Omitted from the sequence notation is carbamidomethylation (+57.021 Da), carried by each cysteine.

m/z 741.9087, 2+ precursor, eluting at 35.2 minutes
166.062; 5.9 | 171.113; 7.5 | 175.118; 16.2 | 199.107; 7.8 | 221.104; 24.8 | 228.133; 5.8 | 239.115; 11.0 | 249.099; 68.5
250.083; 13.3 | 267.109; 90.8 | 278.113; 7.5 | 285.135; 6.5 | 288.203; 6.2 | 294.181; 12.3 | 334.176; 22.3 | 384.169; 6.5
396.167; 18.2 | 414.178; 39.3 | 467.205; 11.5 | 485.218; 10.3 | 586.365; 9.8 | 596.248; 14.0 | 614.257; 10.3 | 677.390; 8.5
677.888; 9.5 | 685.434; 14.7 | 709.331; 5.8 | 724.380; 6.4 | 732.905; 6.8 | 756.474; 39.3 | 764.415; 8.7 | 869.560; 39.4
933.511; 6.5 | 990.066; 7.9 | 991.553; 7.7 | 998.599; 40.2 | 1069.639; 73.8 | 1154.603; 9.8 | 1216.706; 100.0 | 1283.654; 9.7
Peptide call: EHFAELAVNAILR
Certainty: 0.99
PTMs: none
Elemental formula: C67H107N19O19
Monoisotopic mass: 1481.7991 Da
Precursor error: +2.6 ppm
Bonds covered: 10 of 12
Precursor neutral mass: 1481.803 Da
Order taken from the database: N9-I11
Fragment matches:
166.062; 5.9 ? | 171.113; 7.5 int(AV) | 175.118; 16.2 y1 | 199.107; 7.8 ? | 221.104; 24.8 ? | 228.133; 5.8 ? | 239.115; 11.0 a2 | 249.099; 68.5 b2-H2O
250.083; 13.3 ? | 267.109; 90.8 b2 | 278.113; 7.5 ? | 285.135; 6.5 int(HF) | 288.203; 6.2 y2 | 294.181; 12.3 ? | 334.176; 22.3 ? | 384.169; 6.5 ?
396.167; 18.2 b3-H2O | 414.178; 39.3 b3 | 467.205; 11.5 b4-H2O | 485.218; 10.3 b4 | 586.365; 9.8 y5 | 596.248; 14.0 b5-H2O | 614.257; 10.3 b5 | 677.390; 8.5 y12++
677.888; 9.5 y12++ isotope | 685.434; 14.7 y6 | 709.331; 5.8 b6-H2O | 724.380; 6.4 ? | 732.905; 6.8 precursor-H2O++ | 756.474; 39.3 y7 | 764.415; 8.7 ? | 869.560; 39.4 y8
933.511; 6.5 ? | 990.066; 7.9 ? | 991.553; 7.7 ? | 998.599; 40.2 y9 | 1069.639; 73.8 y10 | 1154.603; 9.8 ? | 1216.706; 100.0 y11 | 1283.654; 9.7 ?

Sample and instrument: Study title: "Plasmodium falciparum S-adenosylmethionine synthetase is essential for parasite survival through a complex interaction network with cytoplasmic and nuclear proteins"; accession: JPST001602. Sample conditions: organism: Plasmodium falciparum; strain: NF54; extract: streptavidin pull-down of biotinylated proteins; method: nanoLC-MS/MS Orbitrap Exploris 480 DDA positive mode. The protein sample was treated with trypsin for digestion. The data were collected using HCD fragmentation.